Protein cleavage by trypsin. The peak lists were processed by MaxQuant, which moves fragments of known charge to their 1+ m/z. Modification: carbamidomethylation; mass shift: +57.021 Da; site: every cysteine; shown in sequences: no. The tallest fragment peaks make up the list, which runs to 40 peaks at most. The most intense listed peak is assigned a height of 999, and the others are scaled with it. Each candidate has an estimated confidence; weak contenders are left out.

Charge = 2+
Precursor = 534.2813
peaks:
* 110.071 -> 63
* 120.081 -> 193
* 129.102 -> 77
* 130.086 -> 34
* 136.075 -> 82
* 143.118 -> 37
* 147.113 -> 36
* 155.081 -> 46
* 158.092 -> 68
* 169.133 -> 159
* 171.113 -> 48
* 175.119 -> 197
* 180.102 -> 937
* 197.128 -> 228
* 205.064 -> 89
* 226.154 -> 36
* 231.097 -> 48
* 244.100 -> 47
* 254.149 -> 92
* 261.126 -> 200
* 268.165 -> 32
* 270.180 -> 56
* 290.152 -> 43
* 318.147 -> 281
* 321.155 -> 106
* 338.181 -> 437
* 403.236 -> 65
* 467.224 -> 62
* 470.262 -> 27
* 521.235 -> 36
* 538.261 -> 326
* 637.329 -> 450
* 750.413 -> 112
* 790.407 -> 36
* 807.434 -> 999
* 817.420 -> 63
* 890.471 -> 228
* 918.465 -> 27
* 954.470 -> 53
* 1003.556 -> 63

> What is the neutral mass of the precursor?
The neutral mass is 1066.548 Da, from (m/z − 1.00728) × 2.

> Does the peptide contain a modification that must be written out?
Yes, it carries oxidation on M2.

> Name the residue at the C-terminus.
The residue is arginine (R).

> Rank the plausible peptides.
1. LM[Oxidation]GLVAEYR (confident)

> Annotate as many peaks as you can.
  136.075 Y immonium
  143.118 GL-CO internal
  158.092 y1-NH3
  171.113 GL internal
  175.119 y1
  197.128 b2-CH4SO
  205.064 M[Oxidation]G internal
  254.149 b3-CH4SO
  261.126 b2
  270.180 GLV internal
  290.152 a3
  318.147 b3
  321.155 y2-NH3
  338.181 y2
  467.224 y3
  521.235 y4-NH3
  538.261 y4
  637.329 y5
  750.413 y6
  790.407 y7-NH3
  807.434 y7
  890.471 y8-CH4SO
  954.470 y8

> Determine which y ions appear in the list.
y1, y2, y3, y4, y5, y6, y7 and y8.